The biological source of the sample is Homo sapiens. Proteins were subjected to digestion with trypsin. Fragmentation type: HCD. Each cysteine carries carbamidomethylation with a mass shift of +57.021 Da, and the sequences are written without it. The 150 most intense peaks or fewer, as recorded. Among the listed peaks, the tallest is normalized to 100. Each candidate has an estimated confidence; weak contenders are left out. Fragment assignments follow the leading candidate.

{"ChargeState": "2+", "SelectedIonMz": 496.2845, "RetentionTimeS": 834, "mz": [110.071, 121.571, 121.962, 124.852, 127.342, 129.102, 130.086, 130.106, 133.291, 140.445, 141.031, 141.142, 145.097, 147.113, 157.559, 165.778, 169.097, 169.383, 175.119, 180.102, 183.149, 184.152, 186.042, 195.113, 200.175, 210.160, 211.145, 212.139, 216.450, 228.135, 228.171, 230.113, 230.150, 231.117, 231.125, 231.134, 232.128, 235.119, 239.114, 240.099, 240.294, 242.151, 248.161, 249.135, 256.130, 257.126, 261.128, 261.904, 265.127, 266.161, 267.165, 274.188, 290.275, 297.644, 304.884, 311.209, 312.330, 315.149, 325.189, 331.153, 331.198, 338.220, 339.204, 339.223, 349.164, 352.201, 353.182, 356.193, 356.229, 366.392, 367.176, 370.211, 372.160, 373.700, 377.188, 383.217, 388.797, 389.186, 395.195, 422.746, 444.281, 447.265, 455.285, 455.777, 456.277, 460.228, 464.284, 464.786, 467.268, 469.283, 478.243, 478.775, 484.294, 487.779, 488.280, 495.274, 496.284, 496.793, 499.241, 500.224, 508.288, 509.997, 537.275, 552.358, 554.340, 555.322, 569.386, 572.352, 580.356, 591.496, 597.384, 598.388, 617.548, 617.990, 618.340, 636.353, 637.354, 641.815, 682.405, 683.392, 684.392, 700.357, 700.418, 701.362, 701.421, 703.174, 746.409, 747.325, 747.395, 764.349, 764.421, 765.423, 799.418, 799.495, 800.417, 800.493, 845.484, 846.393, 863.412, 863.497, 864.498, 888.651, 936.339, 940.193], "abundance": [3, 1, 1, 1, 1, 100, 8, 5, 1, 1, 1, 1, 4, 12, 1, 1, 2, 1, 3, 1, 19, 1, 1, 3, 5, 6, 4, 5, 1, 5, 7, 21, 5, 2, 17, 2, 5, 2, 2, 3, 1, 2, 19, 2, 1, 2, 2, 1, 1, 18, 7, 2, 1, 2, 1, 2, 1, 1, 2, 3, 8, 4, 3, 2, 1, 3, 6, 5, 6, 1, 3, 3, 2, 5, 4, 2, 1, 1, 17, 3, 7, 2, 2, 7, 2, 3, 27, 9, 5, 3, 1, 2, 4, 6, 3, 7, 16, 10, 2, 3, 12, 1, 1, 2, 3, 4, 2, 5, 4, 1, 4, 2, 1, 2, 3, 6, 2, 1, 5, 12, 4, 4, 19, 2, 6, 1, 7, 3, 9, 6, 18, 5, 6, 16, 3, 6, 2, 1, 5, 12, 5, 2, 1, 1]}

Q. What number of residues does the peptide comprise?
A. A total of 8 residues.

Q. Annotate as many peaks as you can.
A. 147.113 (y1); 248.161 (y2); 395.195 (y3); 228.171 (b2); 356.229 (b3); 129.102 (y1-H2O); 130.086 (y1-NH3); 230.150 (y2-H2O); 231.134 (y2-NH3); 331.198 (y3-CH4SO); 377.188 (y3-H2O); 444.281 (y4-CH4SO); 373.700 (y6-H2O^2); 210.160 (b2-H2O); 211.145 (b2-NH3); 338.220 (b3-H2O); 339.204 (b3-NH3); 200.175 (a2); 464.284 (parent-CH4SO^2); 496.284 (parent^2); 356.193 (int(VQQ)); 370.211 (int(QQL)); 389.186 (int(QLM[+15.9949])); 130.106 (y1-H2O+i); 339.223 (b3-H2O+i); 464.786 (parent-CH4SO^2+i)

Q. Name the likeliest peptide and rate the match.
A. KVQQLM[+15.9949]TK
Probability correct: 99%
Next best: none in contention

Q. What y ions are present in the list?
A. y1, y2 and y3.

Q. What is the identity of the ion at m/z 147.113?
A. It is y1 at m/z 147.113: the last residue (K), charge 1+.

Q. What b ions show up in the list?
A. b2 and b3.